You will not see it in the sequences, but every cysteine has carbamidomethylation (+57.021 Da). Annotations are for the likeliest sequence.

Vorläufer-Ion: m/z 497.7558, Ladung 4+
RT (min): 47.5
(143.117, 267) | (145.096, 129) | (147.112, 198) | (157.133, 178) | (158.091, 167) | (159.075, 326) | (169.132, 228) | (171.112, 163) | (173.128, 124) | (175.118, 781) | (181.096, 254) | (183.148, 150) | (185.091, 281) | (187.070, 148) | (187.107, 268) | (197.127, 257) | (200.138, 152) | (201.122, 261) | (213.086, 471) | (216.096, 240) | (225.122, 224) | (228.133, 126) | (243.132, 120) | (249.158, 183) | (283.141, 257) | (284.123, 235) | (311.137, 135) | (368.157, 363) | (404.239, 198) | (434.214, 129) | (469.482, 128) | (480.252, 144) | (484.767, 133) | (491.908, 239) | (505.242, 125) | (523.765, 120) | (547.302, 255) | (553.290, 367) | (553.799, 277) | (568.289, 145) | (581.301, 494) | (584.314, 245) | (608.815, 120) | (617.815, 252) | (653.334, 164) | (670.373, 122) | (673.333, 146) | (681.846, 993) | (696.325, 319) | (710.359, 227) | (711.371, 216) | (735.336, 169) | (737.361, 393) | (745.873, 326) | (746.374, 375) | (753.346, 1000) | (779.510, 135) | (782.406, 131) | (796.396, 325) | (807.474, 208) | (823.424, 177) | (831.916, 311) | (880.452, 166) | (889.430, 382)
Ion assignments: y1-NH3 158.091, y1 175.118, a2 183.148, int. PDA 284.123, y16^4+ 469.482, y7^2+ 484.767, y8^2+ 553.290, y4 584.314, y9-H2O^2+ 608.815, y9^2+ 617.815, y10^2+ 653.334, y11-NH3^2+ 673.333, y11^2+ 681.846, y12-NH3^2+ 737.361, y12^2+ 745.873, y12^2+ 13C 746.374, y13^2+ 796.396, y14^2+ 831.916, y15^2+ 889.430
Sequences that fit:
1. LPDATQGAEHLRDVFYR, probability 0.99
Modified residues: none
Molecular formula: C88H134N26O27
Intensity explained: 37%
Bonds covered: 12 of 16
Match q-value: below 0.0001
Source protein: Plant heme peroxidase family profile domain-containing protein (PTTT1_LOCUS8944, A0A8J9S1J7)
Protein's organism: Phaeodactylum tricornutum

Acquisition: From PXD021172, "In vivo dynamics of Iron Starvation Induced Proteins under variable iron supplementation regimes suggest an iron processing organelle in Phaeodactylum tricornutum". The sample under study is from Phaeodactylum tricornutum. Sample details: material: cells. Protease used: trypsin. Spectra from Q Exactive Plus.